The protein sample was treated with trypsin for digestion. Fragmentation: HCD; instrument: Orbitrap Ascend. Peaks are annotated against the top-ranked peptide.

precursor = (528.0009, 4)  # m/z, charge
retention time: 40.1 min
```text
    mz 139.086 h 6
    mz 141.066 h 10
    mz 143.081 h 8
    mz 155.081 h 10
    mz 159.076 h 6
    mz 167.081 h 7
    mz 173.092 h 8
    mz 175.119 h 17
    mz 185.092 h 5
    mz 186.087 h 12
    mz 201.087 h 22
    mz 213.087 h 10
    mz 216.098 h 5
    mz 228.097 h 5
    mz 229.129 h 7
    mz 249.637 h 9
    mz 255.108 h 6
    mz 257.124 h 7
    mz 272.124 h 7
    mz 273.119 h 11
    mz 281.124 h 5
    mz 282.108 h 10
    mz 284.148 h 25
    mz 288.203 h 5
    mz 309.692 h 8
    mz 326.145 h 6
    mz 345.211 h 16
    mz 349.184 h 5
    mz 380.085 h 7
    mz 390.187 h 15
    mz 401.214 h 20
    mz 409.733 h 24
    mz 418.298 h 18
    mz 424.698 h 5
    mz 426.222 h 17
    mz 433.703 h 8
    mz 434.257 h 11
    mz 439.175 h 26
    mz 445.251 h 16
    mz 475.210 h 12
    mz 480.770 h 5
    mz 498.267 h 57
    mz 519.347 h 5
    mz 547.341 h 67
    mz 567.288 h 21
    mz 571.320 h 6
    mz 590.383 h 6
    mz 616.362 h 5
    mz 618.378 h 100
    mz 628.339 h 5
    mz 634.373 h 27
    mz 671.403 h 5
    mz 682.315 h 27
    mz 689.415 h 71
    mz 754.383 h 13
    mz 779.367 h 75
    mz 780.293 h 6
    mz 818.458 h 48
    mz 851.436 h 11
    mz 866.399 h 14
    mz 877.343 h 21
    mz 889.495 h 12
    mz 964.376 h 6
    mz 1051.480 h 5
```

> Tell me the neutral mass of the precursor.
Applying (m/z − 1.00728) × 4 yields 2107.974 Da.

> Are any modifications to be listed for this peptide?
Yes, it has a TMTpro tag on the N-terminus and phosphorylation on S14.

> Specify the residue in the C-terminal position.
The residue is arginine (R).

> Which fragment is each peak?
y1 +R (175.119), y3 +PE (401.214), y4 +P (498.267), y4(2+) (249.637), y6 +DS(ph) (780.293), y7 +P (877.343), y7(2+) (439.175), y8 +S (964.376), b1 +(tmtpro)-L (418.298), b2 +E (547.341), b3 +A (618.378), b4 +A (689.415), b5 +E (818.458), b6 +A (889.495), y5-H3PO4 (567.288), y5-H3PO4(2+) (284.148), y6-H3PO4 (682.315), y7-H3PO4 (779.367), y7-H3PO4(2+) (390.187), y8-H3PO4 (866.399), y8-H3PO4(2+) (433.703), y11-H3PO4 (1051.480), b4-H2O (671.403), a2 (519.347), a3 (590.383), internal AS-H2O (141.066), internal AA (143.081), internal AS (159.076), internal SP-H2O (167.081), internal EA-CO (173.092), internal SP (185.092), internal AGG (186.087), internal EA (201.087), internal PD (213.087), internal GAS (216.098), internal AAGG (257.124), internal EAA (272.124), internal GGAS (273.119), internal PDS(ph) (380.085)

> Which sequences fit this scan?
(tmtpro)-LEAAEAAGGASPDS(ph)PPER
Confidence: confident, 99%